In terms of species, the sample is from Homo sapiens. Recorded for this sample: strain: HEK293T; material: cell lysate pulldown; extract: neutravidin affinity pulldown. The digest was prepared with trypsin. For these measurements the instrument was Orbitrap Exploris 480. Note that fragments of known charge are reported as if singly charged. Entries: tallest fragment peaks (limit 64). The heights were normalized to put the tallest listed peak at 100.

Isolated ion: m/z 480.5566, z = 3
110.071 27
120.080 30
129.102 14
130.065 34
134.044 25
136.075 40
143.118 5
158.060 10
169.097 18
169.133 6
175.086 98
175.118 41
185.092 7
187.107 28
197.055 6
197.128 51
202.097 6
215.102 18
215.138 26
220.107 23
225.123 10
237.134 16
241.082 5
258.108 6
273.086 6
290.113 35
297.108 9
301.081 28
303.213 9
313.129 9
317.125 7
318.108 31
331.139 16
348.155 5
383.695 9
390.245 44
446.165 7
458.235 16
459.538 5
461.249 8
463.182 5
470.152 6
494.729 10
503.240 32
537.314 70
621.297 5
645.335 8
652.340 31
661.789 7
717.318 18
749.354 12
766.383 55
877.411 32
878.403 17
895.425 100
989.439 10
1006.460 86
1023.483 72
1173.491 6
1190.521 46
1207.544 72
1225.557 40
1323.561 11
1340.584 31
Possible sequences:
1. VDW[Oxidation]QENDFSKR (90%)
Formula: C62H90N18O22
Backbone bonds with an ion: 10 of 10
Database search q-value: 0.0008
From protein: Acetyl-CoA carboxylase 1 (ACACA, Q13085)
Protein positions: 267-277
Organism: Homo sapiens
Annotation: F immonium 120.08, y1 175.12, a2 187.11, b2 215.10, int. QE 258.11, int. DW[Oxidation]-28 290.11, y2 303.21, int. DW[Oxidation] 318.11, int. W[Oxidation]Q 331.14, y6(2+) 383.70, y3 390.25, int. DW[Oxidation]Q 446.17, y8-18(2+) 503.24, y4 537.31, y5 652.34, y10-18(2+) 661.79, y6-17 749.35, y6 766.38, y7-18 877.41, y7-17 878.40, y7 895.43, y8-17 1006.46, y8 1023.48, y9-18 1207.54, y9 1225.56, y10-17 1323.56, y10 1340.58